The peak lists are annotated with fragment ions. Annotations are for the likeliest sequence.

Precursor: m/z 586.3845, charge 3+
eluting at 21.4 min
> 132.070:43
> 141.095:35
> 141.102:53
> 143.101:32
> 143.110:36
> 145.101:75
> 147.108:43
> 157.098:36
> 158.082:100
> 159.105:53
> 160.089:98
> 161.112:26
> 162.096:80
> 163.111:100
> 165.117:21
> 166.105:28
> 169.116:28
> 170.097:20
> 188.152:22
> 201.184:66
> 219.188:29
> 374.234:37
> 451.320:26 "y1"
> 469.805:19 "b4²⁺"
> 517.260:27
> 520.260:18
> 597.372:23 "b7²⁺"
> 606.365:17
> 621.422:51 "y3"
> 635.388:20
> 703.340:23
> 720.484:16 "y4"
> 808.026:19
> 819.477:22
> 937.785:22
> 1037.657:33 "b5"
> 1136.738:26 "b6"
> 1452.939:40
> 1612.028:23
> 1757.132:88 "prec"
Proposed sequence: [+304.2054]-SK[+304.2054]GGVVGIK[+304.2054]
Reliability: highly likely
Other contenders: -
Modified residues: an iTRAQ 8-plex tag on the N-terminus, an iTRAQ 8-plex tag on K2 and an iTRAQ 8-plex tag on K9
Theoretical neutral mass: 1756.1339 Da
Matched intensity: 18%
Cleavages seen: 5 of 8
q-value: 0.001
Order not shown by the fragments: S1-G4

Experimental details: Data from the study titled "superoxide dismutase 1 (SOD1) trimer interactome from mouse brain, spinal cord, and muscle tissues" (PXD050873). Species sampled: Mus musculus. The study seeks proteins that bind SOD1 oligomers (trimers) in mouse tissues. Purified SOD1 proteins were coupled to magnetic beads and used as bait in pull-downs from wild-type mouse brain, spinal cord and skeletal muscle lysates, and bound proteins were identified by mass spectrometry; the runs here cover spinal cord and skeletal muscle pull-downs with two SOD1 mutant baits. Tissue homogenized for total protein; purified SOD1 dimer/trimer proteins covalently linked to magnetic carboxyl beads for pull-down; bound proteins eluted and identified by MALDI TOF/TOF mass spectrometry (5800 TOF/TOF), results processed in Scaffold. Conditions of this sample: genotype: wild type; material: skeletal muscle; extract: bead-bound proteins from SOD1 pull-down. The digesting enzyme was trypsin. Analysis was carried out on 5800 TOF/TOF.